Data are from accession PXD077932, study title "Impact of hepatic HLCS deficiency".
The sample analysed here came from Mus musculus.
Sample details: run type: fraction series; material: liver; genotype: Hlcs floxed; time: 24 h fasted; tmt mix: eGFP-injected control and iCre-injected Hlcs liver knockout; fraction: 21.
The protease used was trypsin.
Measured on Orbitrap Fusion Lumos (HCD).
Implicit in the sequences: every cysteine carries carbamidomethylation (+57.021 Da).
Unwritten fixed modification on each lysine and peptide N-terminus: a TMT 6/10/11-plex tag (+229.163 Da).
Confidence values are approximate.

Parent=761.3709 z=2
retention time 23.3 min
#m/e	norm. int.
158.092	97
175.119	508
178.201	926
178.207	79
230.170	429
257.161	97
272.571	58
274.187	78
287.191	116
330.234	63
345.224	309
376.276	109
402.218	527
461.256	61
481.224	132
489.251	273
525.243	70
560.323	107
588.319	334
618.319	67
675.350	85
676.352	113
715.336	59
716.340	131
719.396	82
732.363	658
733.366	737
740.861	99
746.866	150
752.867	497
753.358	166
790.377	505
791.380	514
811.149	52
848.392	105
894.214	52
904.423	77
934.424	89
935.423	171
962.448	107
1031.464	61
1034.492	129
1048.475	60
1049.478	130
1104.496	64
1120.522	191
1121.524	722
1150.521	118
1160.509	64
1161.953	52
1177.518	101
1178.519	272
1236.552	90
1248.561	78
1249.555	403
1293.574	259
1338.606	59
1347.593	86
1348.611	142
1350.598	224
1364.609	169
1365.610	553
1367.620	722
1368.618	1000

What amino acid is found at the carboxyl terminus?
Arginine (R).

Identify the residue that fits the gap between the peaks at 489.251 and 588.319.
The match is valine (V): gap 99.068, residue mass 99.068.

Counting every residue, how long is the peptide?
Residues: 13.

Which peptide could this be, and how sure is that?
GDSVSDNGSEAVR - very high

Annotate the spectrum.
158.092 is y1-NH3; 175.119 is y1; 230.170 is intact tag; 257.161 is y2-NH3; 274.187 is y2; 287.191 is b1; 345.224 is y3; 402.218 is b2; 461.256 is a3; 489.251 is b3; 560.323 is a4; 588.319 is b4; 618.319 is y6; 675.350 is b5; 715.336 is y7-NH3; 732.363 is y7; 790.377 is b6; 791.380 is b6 13C; 904.423 is b7; 934.424 is y9; 1048.475 is b9; 1120.522 is y11; 1177.518 is b10; 1248.561 is b11

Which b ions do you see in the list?
b1, b2, b3, b4, b5, b6, b7, b9, b10 and b11.

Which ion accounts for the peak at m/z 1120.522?
m/z: 1120.522 | Ion: y11 | Description: the last 11 residues (SVSDNGSEAVR), charge 1+

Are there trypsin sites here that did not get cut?
None were missed.